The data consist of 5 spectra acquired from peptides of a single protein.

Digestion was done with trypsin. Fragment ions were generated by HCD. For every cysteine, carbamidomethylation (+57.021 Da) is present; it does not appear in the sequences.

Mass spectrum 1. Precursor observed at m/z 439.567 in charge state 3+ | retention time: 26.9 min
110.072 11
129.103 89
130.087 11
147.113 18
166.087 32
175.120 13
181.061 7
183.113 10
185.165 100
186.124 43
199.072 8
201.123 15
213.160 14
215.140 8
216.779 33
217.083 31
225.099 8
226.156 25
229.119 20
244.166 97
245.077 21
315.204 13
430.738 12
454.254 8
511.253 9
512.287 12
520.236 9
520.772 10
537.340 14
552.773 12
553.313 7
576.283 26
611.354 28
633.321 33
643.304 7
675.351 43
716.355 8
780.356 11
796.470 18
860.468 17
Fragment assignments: 129.103 is y1-H2O; 130.087 is y1-NH3; 147.113 is y1; 185.165 is a2; 213.160 is b2; 226.156 is y2-H2O; 244.166 is y2; 315.204 is y3; 430.738 is y8++; 512.287 is y5-CH4SO; 520.772 is y10-CH4SO++; 552.773 is y10++; 576.283 is y5; 611.354 is y6-CH4SO; 675.351 is y6; 796.470 is y8-CH4SO; 860.468 is y8
Top hit: VLDEGKVNM(+15.99)APK
How sure: near certain, 99%
Other candidates: none

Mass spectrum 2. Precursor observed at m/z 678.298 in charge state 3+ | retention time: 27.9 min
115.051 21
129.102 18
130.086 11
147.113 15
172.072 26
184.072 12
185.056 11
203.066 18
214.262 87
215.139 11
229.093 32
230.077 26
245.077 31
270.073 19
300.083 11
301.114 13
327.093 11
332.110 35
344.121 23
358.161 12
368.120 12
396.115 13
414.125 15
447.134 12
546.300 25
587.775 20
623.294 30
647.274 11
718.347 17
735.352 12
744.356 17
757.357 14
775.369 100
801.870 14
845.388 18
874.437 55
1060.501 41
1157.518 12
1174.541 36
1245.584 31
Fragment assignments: 115.051 is b2; 129.102 is y1-H2O; 130.086 is y1-NH3; 147.113 is y1; 172.072 is int(GN); 185.056 is int(DS-H2O); 203.066 is int(DS); 229.093 is b3; 230.077 is int(ND); 245.077 is int(DE); 301.114 is int(NGE); 327.093 is b4-NH3; 332.110 is int(SDE); 344.121 is b4; 358.161 is int(DEL); 414.125 is b5-NH3; 447.134 is int(DSDE); 546.300 is y4; 587.775 is y11++; 623.294 is y12++; 718.347 is y6; 735.352 is y14-H2O++; 744.356 is y14++; 757.357 is y7-H2O; 775.369 is y7; 801.870 is y15++; 845.388 is y16++; 874.437 is y8; 1060.501 is y10; 1157.518 is y11-NH3; 1174.541 is y11; 1245.584 is y12
Top hit: GGNDSDELANGEVGGDRNEK
How sure: near certain, 99%
Other candidates: none

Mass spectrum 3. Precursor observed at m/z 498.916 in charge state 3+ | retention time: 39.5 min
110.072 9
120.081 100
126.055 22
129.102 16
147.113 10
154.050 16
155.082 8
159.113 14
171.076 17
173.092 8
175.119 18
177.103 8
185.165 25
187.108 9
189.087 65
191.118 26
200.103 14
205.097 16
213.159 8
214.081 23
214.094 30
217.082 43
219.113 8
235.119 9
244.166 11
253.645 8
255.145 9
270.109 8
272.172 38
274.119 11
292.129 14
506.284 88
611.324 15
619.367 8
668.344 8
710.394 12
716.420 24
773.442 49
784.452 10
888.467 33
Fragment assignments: 110.072 is immonium H; 120.081 is immonium F; 155.082 is int(GP); 159.113 is int(SV-CO); 175.119 is y1; 177.103 is int(FG-CO); 187.108 is int(SV); 189.087 is a2; 205.097 is int(FG); 217.082 is b2; 235.119 is int(PH); 253.645 is y4++; 255.145 is y2-NH3; 270.109 is int(DGP); 272.172 is y2; 274.119 is int(FGS-H2O); 292.129 is int(FGS); 506.284 is y4; 619.367 is y5; 716.420 is y6; 773.442 is y7; 888.467 is y8
Top hit: SEFGSVDGPLPHPR
How sure: near certain, 99%
Other candidates: none

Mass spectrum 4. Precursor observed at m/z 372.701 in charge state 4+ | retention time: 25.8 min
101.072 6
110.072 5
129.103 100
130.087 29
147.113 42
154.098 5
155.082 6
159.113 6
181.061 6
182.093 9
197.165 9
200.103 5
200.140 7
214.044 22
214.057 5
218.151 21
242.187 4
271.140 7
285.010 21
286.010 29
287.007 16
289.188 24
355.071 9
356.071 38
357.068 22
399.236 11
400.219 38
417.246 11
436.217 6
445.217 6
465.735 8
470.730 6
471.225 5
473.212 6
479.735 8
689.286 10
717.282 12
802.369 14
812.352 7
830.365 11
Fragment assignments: 101.072 is immonium Q; 129.103 is y1-H2O; 130.087 is y1-NH3; 147.113 is y1; 200.140 is y2-H2O; 218.151 is y2; 242.187 is b2; 271.140 is int(QAA); 289.188 is y3; 399.236 is y4-H2O; 400.219 is y4-NH3; 417.246 is y4; 436.217 is b7++; 470.730 is b8-H2O++; 471.225 is b8-NH3++; 473.212 is int(DRNS); 479.735 is b8++
Top hit: KLEDDRNSLQAAK
How sure: near certain, 99%
Other candidates: none

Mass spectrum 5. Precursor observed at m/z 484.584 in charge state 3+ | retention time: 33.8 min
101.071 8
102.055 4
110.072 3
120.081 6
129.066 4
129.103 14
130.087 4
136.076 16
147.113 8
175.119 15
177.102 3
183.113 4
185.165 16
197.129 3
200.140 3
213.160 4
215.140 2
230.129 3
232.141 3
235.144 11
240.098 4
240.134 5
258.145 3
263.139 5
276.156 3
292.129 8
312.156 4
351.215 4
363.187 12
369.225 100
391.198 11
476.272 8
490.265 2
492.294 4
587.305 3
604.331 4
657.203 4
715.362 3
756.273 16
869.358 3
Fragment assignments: 101.071 is immonium Q; 102.055 is immonium E; 129.103 is y1-H2O; 130.087 is y1-NH3; 136.076 is immonium Y; 147.113 is y1; 230.129 is y4-NH3++; 235.144 is a2; 258.145 is y2-H2O; 263.139 is b2; 276.156 is y2; 363.187 is y3; 391.198 is b3; 476.272 is y4; 490.265 is b4; 587.305 is y5-NH3; 604.331 is y5; 715.362 is y6-NH3
Top hit: VYQVTEQQISEK
How sure: near certain, 99%
Other candidates: none

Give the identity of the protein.
Transport and Golgi organization protein 1 homolog (MIA3, Q5JRA6, Homo sapiens).